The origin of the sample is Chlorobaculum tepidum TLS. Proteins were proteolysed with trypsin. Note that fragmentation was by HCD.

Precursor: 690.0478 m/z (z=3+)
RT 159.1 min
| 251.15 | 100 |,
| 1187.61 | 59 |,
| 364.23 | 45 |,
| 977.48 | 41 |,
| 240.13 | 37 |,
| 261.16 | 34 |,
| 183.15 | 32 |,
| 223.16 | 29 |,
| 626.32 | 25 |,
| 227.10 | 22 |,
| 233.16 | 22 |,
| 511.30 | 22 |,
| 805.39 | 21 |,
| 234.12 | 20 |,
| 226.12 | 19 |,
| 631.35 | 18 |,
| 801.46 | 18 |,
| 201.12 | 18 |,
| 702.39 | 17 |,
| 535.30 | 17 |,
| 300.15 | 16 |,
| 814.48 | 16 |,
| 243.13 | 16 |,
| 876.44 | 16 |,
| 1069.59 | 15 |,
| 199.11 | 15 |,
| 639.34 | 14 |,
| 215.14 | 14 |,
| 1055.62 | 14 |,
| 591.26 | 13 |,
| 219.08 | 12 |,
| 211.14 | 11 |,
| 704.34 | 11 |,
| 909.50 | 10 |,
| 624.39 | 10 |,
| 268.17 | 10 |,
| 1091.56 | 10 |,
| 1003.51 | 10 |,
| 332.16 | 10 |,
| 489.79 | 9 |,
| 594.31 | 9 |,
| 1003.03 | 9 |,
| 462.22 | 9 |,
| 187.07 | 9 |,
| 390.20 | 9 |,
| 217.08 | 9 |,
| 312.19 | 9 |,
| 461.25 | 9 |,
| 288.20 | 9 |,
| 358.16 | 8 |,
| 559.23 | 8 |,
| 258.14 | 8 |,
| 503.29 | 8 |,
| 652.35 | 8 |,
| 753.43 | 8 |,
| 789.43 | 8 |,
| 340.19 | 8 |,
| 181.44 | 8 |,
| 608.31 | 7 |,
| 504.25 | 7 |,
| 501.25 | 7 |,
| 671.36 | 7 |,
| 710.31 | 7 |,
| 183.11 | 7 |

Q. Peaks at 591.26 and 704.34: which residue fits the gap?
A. Here the gap is 113.08, a match for leucine or isoleucine (L/I) with its residue mass of 113.08.

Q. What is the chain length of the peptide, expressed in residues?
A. 18 residues long.

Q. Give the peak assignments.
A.
a_2	223.16
b_2	251.15
internal PIT	312.19
b_3	364.23
internal FIE	390.20
y_4	462.22
b_8++	489.79
internal LFIE	503.29
b_4	511.30
y_5	591.26
y_11++	594.31
b_5	624.39
y_6	704.34
b_6	753.43
y_7	805.39
y_8	876.44
y_16++	909.50
y_9	977.48
y_11	1187.61

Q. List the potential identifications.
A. LHLFIEKPITATLEEADK
Reliability: near certain, 99%

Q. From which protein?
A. Oxidoreductase, Gfo/Idh/MocA family (CT0991, Q8KDQ4), residues 88 to 105.